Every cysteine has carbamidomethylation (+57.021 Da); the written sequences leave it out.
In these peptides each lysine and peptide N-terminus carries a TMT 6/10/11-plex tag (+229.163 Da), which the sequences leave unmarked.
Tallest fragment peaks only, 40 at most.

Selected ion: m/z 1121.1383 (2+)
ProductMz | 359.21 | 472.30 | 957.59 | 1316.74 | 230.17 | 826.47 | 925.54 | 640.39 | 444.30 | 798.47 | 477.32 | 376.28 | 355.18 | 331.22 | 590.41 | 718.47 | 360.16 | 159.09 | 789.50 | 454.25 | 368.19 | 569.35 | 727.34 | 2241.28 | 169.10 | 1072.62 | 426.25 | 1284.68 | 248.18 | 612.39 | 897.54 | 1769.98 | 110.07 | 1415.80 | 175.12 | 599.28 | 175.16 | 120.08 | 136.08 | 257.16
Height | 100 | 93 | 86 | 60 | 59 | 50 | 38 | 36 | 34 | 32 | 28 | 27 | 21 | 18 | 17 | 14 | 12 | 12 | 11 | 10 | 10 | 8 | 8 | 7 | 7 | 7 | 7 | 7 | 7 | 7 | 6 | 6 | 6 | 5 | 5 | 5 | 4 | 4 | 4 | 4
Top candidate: EIPAWVPFDPAAQITK
Confidence in the match: 99%
Not ruled out: none
Mods: only the fixed ones; Calculated mass: 2240.2611 Da; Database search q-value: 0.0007; Protein's organism: Homo sapiens; Residues the ladder does not order: P7-F8, P10-A11
Peak identities: y_1 = 376.28; y_2 = 477.32; y_3 = 590.41; y_4 = 718.47; y_5 = 789.50; y_7 = 957.59; y_8 = 1072.62; y_10 = 1316.74; y_11 = 1415.80; y_14 = 1769.98; b_1 = 359.21; b_2 = 472.30; b_3 = 569.35; b_4 = 640.39; b_5 = 826.47; b_6 = 925.54; b_9 = 1284.68; a_1 = 331.22; a_2 = 444.30; a_4 = 612.39; a_5 = 798.47; a_6 = 897.54; parent = 2241.28; PA internal = 169.10; PAW internal = 355.18; PFD internal = 360.16; PAAQ internal = 368.19; PAWV internal = 454.25; PFDPAA internal = 599.28; immonium F = 120.08; immonium W = 159.09; tag ion = 230.17

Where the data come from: Source organism: Homo sapiens. Recorded for this sample: material: esophageal biopsy; multiplexed: Barrett's esophagus, paired adjacent normal and non-Barrett's control biopsies. Proteins were digested with trypsin. Data acquired on Q Exactive HF-X. The peak lists were processed by MaxQuant, which moves fragments of known charge to their 1+ m/z.